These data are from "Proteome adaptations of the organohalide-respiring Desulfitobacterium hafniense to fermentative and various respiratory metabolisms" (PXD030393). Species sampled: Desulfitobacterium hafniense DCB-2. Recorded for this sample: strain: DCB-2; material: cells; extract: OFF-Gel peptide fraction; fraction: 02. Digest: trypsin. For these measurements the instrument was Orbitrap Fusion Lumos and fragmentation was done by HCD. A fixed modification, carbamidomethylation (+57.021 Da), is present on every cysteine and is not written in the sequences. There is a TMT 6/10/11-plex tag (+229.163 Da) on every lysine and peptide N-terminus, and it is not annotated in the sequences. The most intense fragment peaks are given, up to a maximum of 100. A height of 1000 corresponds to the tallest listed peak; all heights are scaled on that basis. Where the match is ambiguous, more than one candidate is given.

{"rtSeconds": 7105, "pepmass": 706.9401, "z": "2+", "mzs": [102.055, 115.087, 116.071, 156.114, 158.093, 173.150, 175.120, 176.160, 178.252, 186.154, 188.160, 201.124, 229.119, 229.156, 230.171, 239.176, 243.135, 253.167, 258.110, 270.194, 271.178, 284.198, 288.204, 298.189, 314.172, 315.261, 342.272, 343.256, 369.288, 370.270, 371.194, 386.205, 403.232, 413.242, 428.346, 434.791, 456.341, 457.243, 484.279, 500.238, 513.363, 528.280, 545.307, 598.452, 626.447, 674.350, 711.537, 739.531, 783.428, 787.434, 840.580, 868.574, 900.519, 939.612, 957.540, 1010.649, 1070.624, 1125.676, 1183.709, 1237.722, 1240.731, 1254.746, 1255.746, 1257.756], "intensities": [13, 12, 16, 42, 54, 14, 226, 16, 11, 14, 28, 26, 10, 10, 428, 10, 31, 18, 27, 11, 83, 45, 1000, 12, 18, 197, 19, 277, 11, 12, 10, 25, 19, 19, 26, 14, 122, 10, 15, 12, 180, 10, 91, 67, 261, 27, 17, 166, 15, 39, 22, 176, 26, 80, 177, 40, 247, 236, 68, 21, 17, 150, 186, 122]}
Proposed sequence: IIGLLEAADLR
Posterior probability: 0.99
Modified residues: only the fixed ones | Formula: C61[13C]4H114N15[15N]O18 | Monoisotopic mass: 1411.8602 Da | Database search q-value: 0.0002 | Stretches of unproven order: none
Fragment assignments: [(102.055, "immonium E"), (158.093, "y1-NH3"), (175.120, "y1"), (201.124, "DL-CO internal"), (229.119, "DL internal"), (230.171, "tag ion"), (243.135, "LE internal"), (258.110, "AAD internal"), (270.194, "y2-H2O"), (271.178, "y2-NH3"), (284.198, "IGL internal"), (288.204, "y2"), (314.172, "LEA internal"), (315.261, "a1"), (343.256, "b1"), (371.194, "AADL internal"), (386.205, "y3-NH3"), (403.232, "y3"), (413.242, "GLLE internal"), (428.346, "a2"), (456.341, "b2"), (457.243, "y4-NH3"), (513.363, "b3"), (528.280, "y5-NH3"), (545.307, "y5"), (598.452, "a4"), (626.447, "b4"), (674.350, "y6"), (711.537, "a5"), (739.531, "b5"), (787.434, "y7"), (840.580, "a6"), (868.574, "b6"), (900.519, "y8"), (939.612, "b7"), (957.540, "y9"), (1010.649, "b8"), (1070.624, "y10"), (1125.676, "b9")]